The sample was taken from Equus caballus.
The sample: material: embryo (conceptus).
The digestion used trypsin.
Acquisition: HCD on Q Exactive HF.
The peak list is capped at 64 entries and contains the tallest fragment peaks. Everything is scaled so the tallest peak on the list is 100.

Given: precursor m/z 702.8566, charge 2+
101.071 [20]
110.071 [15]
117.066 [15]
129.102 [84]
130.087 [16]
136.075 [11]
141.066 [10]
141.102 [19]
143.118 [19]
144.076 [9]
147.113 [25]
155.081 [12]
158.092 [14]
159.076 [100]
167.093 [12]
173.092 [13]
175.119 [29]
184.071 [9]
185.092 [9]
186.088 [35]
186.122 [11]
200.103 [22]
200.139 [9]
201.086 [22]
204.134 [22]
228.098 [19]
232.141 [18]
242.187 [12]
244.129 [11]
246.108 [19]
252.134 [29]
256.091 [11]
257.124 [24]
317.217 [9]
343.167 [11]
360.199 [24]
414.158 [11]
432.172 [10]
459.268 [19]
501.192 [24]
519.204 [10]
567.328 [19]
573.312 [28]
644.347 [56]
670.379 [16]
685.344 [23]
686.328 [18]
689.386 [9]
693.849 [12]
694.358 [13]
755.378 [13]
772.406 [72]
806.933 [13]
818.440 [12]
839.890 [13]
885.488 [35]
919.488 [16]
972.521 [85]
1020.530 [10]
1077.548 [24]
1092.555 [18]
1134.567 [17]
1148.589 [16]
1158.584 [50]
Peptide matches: {"(+57.02)-AGAAGTTEATTQLR": "65%"}
Fragment assignments: 186.088 (b2); 175.119 (y1); 1077.548 (y10); 257.124 (b3); 101.071 (a1); 919.488 (y8); 1148.589 (y11); 158.092 (a2); 693.849 (p-H2O++); 818.440 (y7); 1020.530 (y9); 689.386 (y6)